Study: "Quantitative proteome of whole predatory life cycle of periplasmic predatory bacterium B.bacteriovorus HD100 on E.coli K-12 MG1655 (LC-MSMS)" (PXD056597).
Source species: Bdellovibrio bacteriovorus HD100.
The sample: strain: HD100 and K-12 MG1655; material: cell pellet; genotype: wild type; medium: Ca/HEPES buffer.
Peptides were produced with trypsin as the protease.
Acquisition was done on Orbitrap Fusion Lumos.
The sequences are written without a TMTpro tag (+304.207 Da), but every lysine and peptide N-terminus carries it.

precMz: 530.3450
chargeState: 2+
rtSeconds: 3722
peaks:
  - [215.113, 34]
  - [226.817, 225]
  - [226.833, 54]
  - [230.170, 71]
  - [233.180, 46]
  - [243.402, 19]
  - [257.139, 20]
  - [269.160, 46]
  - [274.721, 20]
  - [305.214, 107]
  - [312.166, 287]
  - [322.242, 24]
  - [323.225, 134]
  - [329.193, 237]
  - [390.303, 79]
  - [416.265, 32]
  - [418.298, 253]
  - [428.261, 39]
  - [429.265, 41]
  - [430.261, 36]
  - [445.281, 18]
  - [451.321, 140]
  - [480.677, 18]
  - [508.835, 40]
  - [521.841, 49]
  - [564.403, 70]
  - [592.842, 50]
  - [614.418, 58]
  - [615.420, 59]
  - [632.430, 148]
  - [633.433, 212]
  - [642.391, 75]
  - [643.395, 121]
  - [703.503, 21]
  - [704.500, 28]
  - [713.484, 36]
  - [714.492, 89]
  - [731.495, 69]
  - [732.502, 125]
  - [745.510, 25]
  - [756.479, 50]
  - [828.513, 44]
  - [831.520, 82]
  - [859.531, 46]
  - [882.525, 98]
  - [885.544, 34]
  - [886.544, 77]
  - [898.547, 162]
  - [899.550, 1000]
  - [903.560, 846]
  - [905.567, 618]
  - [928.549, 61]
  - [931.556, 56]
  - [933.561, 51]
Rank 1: LLTVPGR
Confidence: medium, 80%
Close rivals: something else (very low, 20%)
Measured neutral mass: 1058.675 Da
What each peak is: y3 (329.19) | y4 (428.26) | y6 (642.39) | b1 (418.30) | b3 (632.43) | b4 (731.50) | y2-NH3 (215.11) | y3-NH3 (312.17) | b3-H2O (614.42) | b4-H2O (713.48) | a1 (390.30) | a4 (703.50) | whole tag (305.21)